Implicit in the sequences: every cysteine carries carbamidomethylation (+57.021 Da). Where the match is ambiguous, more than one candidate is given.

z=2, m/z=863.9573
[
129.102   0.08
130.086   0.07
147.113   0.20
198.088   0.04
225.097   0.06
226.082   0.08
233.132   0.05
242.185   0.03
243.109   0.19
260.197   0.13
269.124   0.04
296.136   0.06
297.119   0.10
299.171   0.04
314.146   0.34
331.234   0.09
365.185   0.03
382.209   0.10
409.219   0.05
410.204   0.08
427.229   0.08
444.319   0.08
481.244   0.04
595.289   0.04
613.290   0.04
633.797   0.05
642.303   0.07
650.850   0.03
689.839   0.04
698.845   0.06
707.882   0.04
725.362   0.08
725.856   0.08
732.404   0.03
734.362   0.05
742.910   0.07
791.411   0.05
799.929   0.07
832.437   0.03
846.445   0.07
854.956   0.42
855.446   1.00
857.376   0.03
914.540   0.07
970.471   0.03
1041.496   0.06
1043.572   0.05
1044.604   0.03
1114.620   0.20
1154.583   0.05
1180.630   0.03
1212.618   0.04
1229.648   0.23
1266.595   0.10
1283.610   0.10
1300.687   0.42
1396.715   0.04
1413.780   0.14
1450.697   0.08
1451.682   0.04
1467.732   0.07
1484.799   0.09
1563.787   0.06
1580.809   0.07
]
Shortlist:
1. QNAIADAEQRGELALK (prob. 0.99)
Modifications: none; Elemental formula: C72H123N23O26; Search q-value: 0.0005; Specificity: one end was not made by the enzyme
Labelled peaks: 129.102 y1-H2O; 130.086 y1-NH3; 147.113 y1; 225.097 b2-H2O; 226.082 b2-NH3; 242.185 y2-H2O; 243.109 b2; 260.197 y2; 296.136 b3-H2O; 297.119 b3-NH3; 299.171 int NAI; 314.146 b3; 331.234 y3; 409.219 b4-H2O; 410.204 b4-NH3; 427.229 b4; 444.319 y4; 481.244 b5-NH3; 595.289 b6-H2O; 613.290 b6; 633.797 b12-NH3²⁺; 642.303 b12²⁺; 650.850 y12²⁺; 689.839 b13-H2O²⁺; 698.845 b13²⁺; 725.362 b14-H2O²⁺; 725.856 b14-NH3²⁺; 734.362 b14²⁺; 742.910 y14²⁺; 791.411 y15-NH3²⁺; 799.929 y15²⁺; 854.956 precursor-H2O²⁺; 855.446 precursor-NH3²⁺; 914.540 y8; 1043.572 y9; 1114.620 y10; 1212.618 y11-NH3; 1229.648 y11; 1283.610 b12; 1300.687 y12; 1413.780 y13; 1450.697 b14-NH3; 1467.732 b14; 1484.799 y14; 1563.787 b15-NH3; 1580.809 b15

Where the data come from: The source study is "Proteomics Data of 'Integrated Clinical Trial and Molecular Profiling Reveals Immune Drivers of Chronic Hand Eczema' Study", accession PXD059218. The specimen is from Homo sapiens. Sample details: material: skin. Peptides were generated by digestion with trypsin. Spectra were recorded on Orbitrap Exploris 480 using HCD fragmentation.